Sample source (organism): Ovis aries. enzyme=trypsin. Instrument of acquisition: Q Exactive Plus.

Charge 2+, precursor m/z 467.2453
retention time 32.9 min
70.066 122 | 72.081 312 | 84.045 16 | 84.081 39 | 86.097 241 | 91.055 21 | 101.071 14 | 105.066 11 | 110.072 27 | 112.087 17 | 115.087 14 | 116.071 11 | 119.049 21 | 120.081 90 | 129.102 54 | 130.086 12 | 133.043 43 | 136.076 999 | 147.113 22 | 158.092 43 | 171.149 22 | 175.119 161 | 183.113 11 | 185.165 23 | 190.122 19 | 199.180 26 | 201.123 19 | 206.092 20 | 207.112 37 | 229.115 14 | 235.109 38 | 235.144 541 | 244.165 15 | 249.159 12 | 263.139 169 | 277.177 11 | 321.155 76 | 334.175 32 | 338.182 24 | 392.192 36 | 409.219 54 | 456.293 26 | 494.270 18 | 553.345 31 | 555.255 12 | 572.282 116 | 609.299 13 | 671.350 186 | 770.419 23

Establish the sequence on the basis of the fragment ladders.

The precursor sits at m/z 467.2453 with charge 2+, so the neutral mass is 932.476 Da.

The y ladder begins at 19.018 (water plus a proton) and is read from the C-terminus:
y1 175.119: +156.101 = R
y2 338.182: +163.063 = Y
y3 409.219: +71.037 = A
y4 572.282: +163.063 = Y
y5 671.350: +99.068 = V
y6 770.419: +99.069 = V
Going from the last y ion to the whole peptide (MH+): 163.06 = Y

Sequence matched: YVVYAYR (theoretical mass 932.476 Da).

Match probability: 99%
Fragment assignments: 175.119 [y1], 338.182 [y2], 409.219 [y3], 572.282 [y4], 671.350 [y5], 770.419 [y6], 263.139 [b2], 158.092 [y1-NH3], 321.155 [y2-NH3], 392.192 [y3-NH3], 555.255 [y4-NH3], 235.144 [a2], 207.112 [internal-YA-CO], 235.109 [internal-YA], 334.175 [internal-VYA], 72.081 [imm. V], 112.087 [imm. R-NH3], 136.076 [imm. Y]